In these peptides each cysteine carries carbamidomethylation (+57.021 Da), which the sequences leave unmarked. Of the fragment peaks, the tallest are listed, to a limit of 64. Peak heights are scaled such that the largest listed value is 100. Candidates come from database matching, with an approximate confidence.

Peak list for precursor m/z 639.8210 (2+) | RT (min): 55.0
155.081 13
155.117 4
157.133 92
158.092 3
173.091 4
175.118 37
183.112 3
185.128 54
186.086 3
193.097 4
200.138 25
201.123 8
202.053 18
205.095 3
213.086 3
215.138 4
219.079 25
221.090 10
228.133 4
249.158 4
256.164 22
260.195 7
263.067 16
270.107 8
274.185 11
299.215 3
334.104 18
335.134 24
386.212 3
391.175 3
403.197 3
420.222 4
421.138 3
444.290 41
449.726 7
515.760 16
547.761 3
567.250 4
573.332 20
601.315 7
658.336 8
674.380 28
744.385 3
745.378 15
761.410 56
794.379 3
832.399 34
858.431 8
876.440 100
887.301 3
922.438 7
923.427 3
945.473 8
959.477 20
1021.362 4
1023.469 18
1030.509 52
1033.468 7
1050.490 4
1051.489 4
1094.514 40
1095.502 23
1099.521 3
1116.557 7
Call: AIAM(ox)DSTEGLVR
P(correct): 99%
Mods: oxidation on M4
Elemental formula: C52H91N15O20S
Monoisotopic mass: 1277.6286 Da
Bonds covered: 9 of 11
Annotation:
155.081 13 n/a
155.117 4 n/a
157.133 92 a_2
158.092 3 y_1-NH3
173.091 4 n/a
175.118 37 y_1
183.112 3 n/a
185.128 54 b_2
186.086 3 n/a
193.097 4 n/a
200.138 25 n/a
201.123 8 n/a
202.053 18 n/a
205.095 3 n/a
213.086 3 n/a
215.138 4 n/a
219.079 25 internal AM(ox)
221.090 10 n/a
228.133 4 n/a
249.158 4 n/a
256.164 22 b_3
260.195 7 n/a
263.067 16 internal M(ox)D
270.107 8 n/a
274.185 11 y_2
299.215 3 n/a
334.104 18 internal AM(ox)D
335.134 24 n/a
386.212 3 n/a
391.175 3 n/a
403.197 3 b_4
420.222 4 n/a
421.138 3 internal AM(ox)DS
444.290 41 y_4
449.726 7 n/a
515.760 16 y_10-CH4SO(2+)
547.761 3 y_10(2+)
567.250 4 n/a
573.332 20 y_5
601.315 7 n/a
658.336 8 n/a
674.380 28 y_6
744.385 3 y_7-NH3
745.378 15 n/a
761.410 56 y_7
794.379 3 n/a
832.399 34 n/a
858.431 8 y_8-H2O
876.440 100 y_8
887.301 3 n/a
922.438 7 n/a
923.427 3 n/a
945.473 8 n/a
959.477 20 y_9-CH4SO
1021.362 4 n/a
1023.469 18 y_9
1030.509 52 y_10-CH4SO
1033.468 7 n/a
1050.490 4 n/a
1051.489 4 n/a
1094.514 40 y_10
1095.502 23 n/a
1099.521 3 n/a
1116.557 7 n/a

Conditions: The digesting enzyme was trypsin. Acquisition was done on Q Exactive.